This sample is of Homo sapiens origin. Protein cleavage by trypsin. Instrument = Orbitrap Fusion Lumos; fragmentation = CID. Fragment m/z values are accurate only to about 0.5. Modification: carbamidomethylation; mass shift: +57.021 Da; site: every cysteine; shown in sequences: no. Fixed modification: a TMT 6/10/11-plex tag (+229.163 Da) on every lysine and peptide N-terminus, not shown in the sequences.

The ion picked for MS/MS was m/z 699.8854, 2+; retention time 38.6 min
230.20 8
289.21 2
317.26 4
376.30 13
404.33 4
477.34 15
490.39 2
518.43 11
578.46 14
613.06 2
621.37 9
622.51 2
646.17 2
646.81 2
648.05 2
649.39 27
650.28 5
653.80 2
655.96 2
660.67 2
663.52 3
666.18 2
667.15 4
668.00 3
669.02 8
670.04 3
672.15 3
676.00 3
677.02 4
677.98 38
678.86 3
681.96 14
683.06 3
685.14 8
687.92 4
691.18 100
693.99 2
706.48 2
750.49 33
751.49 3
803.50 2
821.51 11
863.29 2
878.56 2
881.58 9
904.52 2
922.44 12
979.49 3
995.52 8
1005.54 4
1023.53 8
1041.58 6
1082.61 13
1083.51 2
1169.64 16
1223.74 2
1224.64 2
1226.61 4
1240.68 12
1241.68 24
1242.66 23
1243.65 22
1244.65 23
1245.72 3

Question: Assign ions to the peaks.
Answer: 477.34 is y2 +TK; 578.46 is y3 +T; 750.49 is y5 +TA; 881.58 is y6 +M; 995.52 is y7 +N; 1082.61 is y8 +S; 317.26 is b1 +S; 404.33 is b2 +S; 518.43 is b3 +N; 821.51 is b6 +MTA; 922.44 is b7 +T; 1023.53 is b8 +T; 803.50 is b6-18; 904.52 is b7-18; 1005.54 is b8-18; 289.21 is a1; 490.39 is a3; 621.37 is a4; 376.30 is y1 or a2; 649.39 is y4 or b4; 691.18 is precursor-18^2; 751.49 is y5+i; 1083.51 is y8+i

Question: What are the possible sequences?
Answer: SSNMTATTK
Probability: 0.99